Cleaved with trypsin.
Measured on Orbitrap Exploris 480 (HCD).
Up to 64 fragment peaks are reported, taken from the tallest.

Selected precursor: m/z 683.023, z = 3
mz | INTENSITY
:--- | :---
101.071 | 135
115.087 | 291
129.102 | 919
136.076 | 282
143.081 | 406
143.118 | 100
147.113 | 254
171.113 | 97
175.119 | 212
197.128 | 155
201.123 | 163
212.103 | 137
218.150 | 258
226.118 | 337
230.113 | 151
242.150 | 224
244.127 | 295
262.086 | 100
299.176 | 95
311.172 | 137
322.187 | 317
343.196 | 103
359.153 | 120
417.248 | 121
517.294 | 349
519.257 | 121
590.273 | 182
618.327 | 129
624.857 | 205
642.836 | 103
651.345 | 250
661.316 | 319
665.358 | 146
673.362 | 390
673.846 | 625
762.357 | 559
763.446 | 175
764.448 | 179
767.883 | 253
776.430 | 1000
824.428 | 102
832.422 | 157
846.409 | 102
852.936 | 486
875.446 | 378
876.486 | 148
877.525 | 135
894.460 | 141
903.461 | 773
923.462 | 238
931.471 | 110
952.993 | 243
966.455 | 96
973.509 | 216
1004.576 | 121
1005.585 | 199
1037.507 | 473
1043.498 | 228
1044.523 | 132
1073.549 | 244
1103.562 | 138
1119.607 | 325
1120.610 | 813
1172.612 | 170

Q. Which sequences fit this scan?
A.
1. AAVTGLSTDKEVLTAENEAK | 99%

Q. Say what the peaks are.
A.
115.087: a2
129.102: y1-H2O
143.081: b2
147.113: y1
201.123: y2-NH3
218.150: y2
242.150: b3
343.196: b4
590.273: y5
661.316: y6
673.846: y12++
762.357: y7
767.883: y14++
824.428: y15++
852.936: y16++
875.446: y8
894.460: y17-H2O++
903.461: y17++
952.993: y18++
1073.549: b11
1103.562: y10
1172.612: b12

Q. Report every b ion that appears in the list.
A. b2, b3, b4, b11 and b12.

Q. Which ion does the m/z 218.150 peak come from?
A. You are looking at y2 at m/z 218.150, which corresponds to the last 2 residues (AK), charge 1+.

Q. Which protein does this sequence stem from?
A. Chromosome partition protein Smc (DWX27_11250, A0AAQ0LMA8, Bacteroides intestinalis), residues 160 to 179; the same sequence is also encoded elsewhere (other genes: 4).

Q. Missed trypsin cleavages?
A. Missed sites: 1, after K10.